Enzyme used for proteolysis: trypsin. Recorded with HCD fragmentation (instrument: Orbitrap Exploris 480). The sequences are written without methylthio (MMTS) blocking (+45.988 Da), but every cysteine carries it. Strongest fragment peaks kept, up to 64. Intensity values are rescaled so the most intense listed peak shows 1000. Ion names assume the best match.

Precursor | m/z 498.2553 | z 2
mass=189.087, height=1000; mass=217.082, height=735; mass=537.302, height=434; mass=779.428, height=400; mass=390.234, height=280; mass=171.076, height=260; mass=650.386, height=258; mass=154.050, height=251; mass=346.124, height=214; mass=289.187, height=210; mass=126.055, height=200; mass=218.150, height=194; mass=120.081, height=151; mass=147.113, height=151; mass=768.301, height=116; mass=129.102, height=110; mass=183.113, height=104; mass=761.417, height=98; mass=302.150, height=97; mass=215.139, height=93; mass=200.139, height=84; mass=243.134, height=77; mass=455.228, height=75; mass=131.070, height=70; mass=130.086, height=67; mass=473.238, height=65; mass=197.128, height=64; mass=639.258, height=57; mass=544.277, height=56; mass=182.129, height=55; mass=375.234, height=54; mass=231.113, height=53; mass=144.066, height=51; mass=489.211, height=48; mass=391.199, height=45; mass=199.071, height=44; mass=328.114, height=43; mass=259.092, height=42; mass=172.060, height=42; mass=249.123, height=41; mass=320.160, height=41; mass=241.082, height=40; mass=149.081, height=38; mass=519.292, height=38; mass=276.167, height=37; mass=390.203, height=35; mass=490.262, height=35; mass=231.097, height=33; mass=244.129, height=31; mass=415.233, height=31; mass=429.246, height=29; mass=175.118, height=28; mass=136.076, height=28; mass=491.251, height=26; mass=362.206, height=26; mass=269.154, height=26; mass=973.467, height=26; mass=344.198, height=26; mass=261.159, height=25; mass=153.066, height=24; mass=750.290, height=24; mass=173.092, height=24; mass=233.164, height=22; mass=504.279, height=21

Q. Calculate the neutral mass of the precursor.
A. 994.496 Da, the result of (m/z minus 1.00728) times 2.

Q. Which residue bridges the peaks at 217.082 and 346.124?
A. The difference is 129.042, which corresponds to glutamate (E), residue mass 129.043.

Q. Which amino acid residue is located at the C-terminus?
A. K, lysine.

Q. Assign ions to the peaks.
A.
  189.09 a2
  217.08 b2
  537.30 y5
  779.43 y7
  390.23 y4
  650.39 y6
  346.12 b3
  289.19 y3
  218.15 y2
  120.08 imm F
  147.11 y1
  129.10 y1-H2O
  761.42 y7-H2O
  302.15 FTA-H2O internal
  215.14 EI-CO internal
  200.14 y2-H2O
  243.13 EI internal
  130.09 y1-NH3
  231.11 FT-H2O internal
  391.20 FTAA internal
  199.07 b2-H2O
  328.11 b3-H2O
  259.09 EE internal
  249.12 FT internal
  320.16 FTA internal
  241.08 EE-H2O internal
  519.29 y5-H2O
  390.20 EIF internal
  231.10 EE-CO internal
  244.13 TAA internal
  491.25 EIFT internal
  362.21 IFT internal
  269.15 y5^2
  344.20 IFT-H2O internal
  261.16 IF internal
  173.09 TA internal
  233.16 IF-CO internal

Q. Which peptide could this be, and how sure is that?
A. SEEIFTAAK
Conf.: high
Could also be: none

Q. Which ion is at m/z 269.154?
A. m/z 269.154 is labelled y5^2, which refers to the last 5 residues (FTAAK), charge 2+.

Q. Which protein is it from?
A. glutamate-1-semialdehyde 2,1-aminomutase (MARPO_0094s0038, A0A2R6WG96), residues 61 to 69.

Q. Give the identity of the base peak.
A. The ion at m/z 189.087 is a2, corresponding to the first 2 residues (SE), charge 1+, minus CO.

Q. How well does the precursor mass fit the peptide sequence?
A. m/z calculated: 498.2558. Resulting error: -1.1 ppm.